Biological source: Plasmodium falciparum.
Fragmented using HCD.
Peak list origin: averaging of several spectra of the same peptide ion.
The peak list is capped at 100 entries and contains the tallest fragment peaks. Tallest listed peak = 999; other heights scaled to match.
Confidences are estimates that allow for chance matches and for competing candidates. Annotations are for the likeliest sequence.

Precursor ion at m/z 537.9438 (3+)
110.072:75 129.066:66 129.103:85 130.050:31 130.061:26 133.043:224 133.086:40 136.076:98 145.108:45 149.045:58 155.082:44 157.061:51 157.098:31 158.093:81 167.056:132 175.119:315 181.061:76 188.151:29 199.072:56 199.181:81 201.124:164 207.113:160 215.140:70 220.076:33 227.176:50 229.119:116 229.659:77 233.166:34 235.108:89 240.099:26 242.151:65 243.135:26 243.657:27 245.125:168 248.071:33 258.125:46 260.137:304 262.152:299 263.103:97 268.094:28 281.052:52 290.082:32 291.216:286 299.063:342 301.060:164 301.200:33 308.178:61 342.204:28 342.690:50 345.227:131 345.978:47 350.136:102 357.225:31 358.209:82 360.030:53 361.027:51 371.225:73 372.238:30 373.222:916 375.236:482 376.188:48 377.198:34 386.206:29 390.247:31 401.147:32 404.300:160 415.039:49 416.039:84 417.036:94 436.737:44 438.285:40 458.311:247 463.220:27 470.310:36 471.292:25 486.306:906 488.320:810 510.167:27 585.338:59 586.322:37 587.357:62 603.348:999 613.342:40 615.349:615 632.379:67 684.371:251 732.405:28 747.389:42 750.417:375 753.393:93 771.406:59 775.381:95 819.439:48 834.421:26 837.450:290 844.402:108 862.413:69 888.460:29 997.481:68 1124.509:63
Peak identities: y1 +R (175.119) | y2 +S (262.152) | y3 +L (375.236) | y4 +L (488.320) | y5 +D (603.348) | y6 +F (750.417) | y7 +S (837.450) | y8 +C(cam) (997.481) | b1 +(itraq4)-D (260.137) | b2 +L (373.222) | b3 +I (486.306) | b4 +E (615.349) | b5 +C(cam) (775.381) | b6 +S (862.413) | b8 +FD (1124.509) | y1-NH3 (158.093) | y2-NH3 (245.125) | y3-H2O (357.225) | y3-NH3 (358.209) | y4-H2O (470.310) | y4-NH3 (471.292) | y5-H2O (585.338) | y5-NH3 (586.322) | y6-H2O (732.405) | y7-H2O (819.439) | b6-H2O (844.402) | a2 (345.227) | a3 (458.311) | a4 (587.357) | a5 (747.389) | a6 (834.421) | int. LI-CO (199.181) | int. LS (201.124) | int. SF-CO (207.113) | int. IE-CO (215.140) | int. C(cam)S-CO (220.076) | int. LI (227.176) | int. DL (229.119) | int. SF (235.108) | int. IE (243.135) | int. C(cam)S (248.071) | int. FD (263.103) | int. EC(cam) (290.082) | int. DLL (342.204) | int. SFD (350.136) | int. FDL (376.188) | int. SFDL (463.220) | int. C(cam)SFD (510.167) | imm C(cam) (133.043) | cleaved tag (145.108)
ID: (itraq4)-DLIEC(cam)SFDLLSR (0.99)
Modified residues: an iTRAQ 4-plex tag on the N-terminus and carbamidomethylation on C5 | Calculated monoisotopic mass: 1610.8096 Da | Explained intensity: 72% | Cleavages seen: 11 of 11